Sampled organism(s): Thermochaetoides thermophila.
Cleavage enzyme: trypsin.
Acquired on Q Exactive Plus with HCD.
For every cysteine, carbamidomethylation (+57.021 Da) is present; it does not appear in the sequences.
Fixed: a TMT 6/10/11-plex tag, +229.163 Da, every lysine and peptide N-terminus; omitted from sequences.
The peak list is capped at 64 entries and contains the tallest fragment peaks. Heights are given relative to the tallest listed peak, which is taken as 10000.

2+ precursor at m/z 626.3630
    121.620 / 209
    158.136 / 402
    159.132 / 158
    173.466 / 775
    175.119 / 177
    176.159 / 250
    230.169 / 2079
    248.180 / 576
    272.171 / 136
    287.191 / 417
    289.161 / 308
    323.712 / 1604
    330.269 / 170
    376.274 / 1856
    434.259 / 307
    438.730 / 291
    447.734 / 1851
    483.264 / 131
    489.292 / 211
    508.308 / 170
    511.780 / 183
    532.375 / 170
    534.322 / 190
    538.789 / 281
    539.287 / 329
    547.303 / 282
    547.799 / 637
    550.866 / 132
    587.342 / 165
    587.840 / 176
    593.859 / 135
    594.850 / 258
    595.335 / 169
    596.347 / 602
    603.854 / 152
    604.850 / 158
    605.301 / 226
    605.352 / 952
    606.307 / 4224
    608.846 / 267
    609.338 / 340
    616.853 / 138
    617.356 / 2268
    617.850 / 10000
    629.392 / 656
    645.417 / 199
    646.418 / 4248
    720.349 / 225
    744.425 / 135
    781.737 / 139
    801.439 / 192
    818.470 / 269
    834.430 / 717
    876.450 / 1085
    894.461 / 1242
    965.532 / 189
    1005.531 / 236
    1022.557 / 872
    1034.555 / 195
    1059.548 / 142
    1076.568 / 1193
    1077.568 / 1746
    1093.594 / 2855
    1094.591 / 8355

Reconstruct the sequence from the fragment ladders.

The precursor sits at m/z 626.3630 with charge 2+, so the neutral mass is 1250.711 Da.

y ions in order from the C-terminus, measured from water plus a proton (19.018):
y1 376.274: +357.256 = K(+229.16)
y2 532.375: +156.101 = R
y3 646.418: +114.043 = N
y5 818.470: +172.052 = a gap that could be D + G
y6 965.532: +147.062 = F
Intact peptide (MH+) less the final y ion: 286.19 = G with the terminal +229.16

b series read N-terminus first; origin at a proton (1.007):
b1 287.191: +286.184 = G with the terminal +229.16
b2 434.259: +147.068 = F
b4 606.307: +172.048 = a gap that could be D + G
b5 720.349: +114.042 = N
b6 876.450: +156.101 = R
From the last b ion up to MH+ less water: 357.26 = K(+229.16)

Putting the steps together: GF[172.048 Da]NRK. This is not a full sequence.

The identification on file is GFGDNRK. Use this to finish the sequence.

Gap 172.048 -> GD (172.048)
The peptide's calculated mass is 1250.714 Da.

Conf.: 95%
Ion assignments:
m/z 617.850: p-NH3++
m/z 646.418: y3
m/z 606.307: b4
m/z 617.356: p-H2O++
m/z 230.169: intact tag
m/z 376.274: y1
m/z 876.450: b6
m/z 629.392: y3-NH3
m/z 287.191: b1
m/z 434.259: b2
m/z 438.730: b6++
m/z 818.470: y5
m/z 720.349: b5
m/z 801.439: y5-NH3
m/z 965.532: y6
m/z 532.375: y2
m/z 744.425: y4-NH3